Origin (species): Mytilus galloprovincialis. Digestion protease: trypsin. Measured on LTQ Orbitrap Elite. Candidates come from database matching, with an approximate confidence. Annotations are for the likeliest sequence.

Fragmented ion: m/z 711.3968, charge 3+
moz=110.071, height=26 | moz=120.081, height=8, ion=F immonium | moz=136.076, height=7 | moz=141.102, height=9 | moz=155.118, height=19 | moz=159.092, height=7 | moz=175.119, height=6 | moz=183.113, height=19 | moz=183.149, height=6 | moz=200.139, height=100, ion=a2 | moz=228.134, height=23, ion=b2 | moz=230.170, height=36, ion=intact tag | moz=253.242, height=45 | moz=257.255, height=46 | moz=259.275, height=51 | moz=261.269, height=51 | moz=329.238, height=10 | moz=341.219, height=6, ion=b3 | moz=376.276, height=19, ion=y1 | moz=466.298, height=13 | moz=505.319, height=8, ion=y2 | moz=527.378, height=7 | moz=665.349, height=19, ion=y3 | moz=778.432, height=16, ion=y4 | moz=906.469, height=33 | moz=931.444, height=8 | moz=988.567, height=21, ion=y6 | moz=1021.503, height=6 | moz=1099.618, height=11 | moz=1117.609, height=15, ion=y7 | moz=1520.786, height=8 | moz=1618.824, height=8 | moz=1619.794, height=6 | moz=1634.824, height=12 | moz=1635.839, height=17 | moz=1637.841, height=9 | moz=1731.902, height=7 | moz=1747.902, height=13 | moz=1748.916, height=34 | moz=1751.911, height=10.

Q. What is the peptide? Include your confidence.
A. NILNGTVFREPILC[+57.0215]EK[+229.1629]
How sure: 99%